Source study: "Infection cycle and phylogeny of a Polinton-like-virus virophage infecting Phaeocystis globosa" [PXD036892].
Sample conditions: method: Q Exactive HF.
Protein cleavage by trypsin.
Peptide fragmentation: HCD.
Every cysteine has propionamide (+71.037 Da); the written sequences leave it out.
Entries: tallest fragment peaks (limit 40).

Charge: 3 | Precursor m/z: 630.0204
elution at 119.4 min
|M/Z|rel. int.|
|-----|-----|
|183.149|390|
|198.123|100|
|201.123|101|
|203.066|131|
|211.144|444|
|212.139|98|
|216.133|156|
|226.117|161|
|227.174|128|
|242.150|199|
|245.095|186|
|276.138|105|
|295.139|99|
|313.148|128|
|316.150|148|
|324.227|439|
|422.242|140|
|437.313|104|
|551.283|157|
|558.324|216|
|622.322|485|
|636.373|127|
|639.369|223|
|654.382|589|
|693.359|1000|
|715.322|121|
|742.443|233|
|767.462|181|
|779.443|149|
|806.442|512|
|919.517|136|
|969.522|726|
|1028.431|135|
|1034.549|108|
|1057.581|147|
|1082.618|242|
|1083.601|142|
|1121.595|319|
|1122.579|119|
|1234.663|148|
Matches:
1. DSKPILISDLLAAEM[+15.9949]KK | 99%
Mods: oxidation on M15; Formula: C83H146N20O27S; Monoisotopic mass: 1887.0387 Da; Precursor neutral mass: 1887.039 Da; Residues the ladder does not order: D1-S2, P4-L6, M15-K17
Fragment assignments:
y6: 693.359
b9: 969.522
b6: 654.382
y7: 806.442
y5: 622.322
PI internal: 211.144
PIL internal: 324.227
PI-CO internal: 183.149
y10: 1121.595
b10: 1082.618
y7-CH4SO: 742.443
PILISD internal: 639.369
y5-CH4SO: 558.324
b7: 767.462
y4: 551.283
SK internal: 216.133
y14++: 779.443
ISD internal: 316.150
y11: 1234.663
y10-CH4SO: 1057.581
y3: 422.242
y8: 919.517
b2: 203.066
IL internal: 227.174
b3-H2O: 313.148
b6-H2O: 636.373
y9: 1034.549
M[+15.9949]K internal: 276.138
PILI internal: 437.313
IS internal: 201.123
SK-H2O internal: 198.123